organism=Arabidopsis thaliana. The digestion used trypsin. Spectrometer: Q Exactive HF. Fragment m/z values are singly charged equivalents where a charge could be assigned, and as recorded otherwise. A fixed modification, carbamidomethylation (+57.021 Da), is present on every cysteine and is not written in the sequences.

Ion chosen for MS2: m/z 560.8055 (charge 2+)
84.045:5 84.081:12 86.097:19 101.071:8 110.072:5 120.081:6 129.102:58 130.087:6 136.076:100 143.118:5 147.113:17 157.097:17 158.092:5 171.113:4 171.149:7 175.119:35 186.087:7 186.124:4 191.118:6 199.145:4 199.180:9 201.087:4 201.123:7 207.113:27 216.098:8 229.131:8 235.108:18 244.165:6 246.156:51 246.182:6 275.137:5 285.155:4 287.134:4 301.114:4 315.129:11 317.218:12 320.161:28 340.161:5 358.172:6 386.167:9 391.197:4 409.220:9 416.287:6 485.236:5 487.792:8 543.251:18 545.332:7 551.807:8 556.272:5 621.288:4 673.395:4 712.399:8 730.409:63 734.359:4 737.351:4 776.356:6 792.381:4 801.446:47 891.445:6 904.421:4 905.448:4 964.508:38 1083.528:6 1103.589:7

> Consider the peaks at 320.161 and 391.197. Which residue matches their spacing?
A difference of 71.036 is observed; it matches alanine (A), residue mass 71.037.

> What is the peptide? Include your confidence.
GVYAGQEVAVK
Match probability: 99%

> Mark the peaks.
y(1) +K at 147.113, y(2) +V at 246.182, y(3) +A at 317.218, y(4) +V at 416.287, y(5) +E at 545.332, y(6) +Q at 673.395, y(7) +G at 730.409, y(8) +A at 801.446, y(9) +Y at 964.508, b(2) +GV at 157.097, b(3) +Y at 320.161, b(4) +A at 391.197, y(1)-17 at 130.087, y(7)-18 at 712.399, a(2) at 129.102, int VA-28 at 143.118, int GQ-28 at 158.092, int VA at 171.113, int GQ at 186.087, int YA-28 at 207.113, int YA at 235.108, int GQE at 315.129, int AGQE at 386.167, immonium E-18 at 84.045, immonium K-17 at 84.081, immonium Q at 101.071, immonium Y at 136.076

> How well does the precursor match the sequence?
By calculation the m/z is 560.8035, which means an error of +3.6 ppm.

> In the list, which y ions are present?
y1, y2, y3, y4, y5, y6, y7, y8 and y9.

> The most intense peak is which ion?
m/z 136.076: immonium Y, the immonium ion of tyrosine.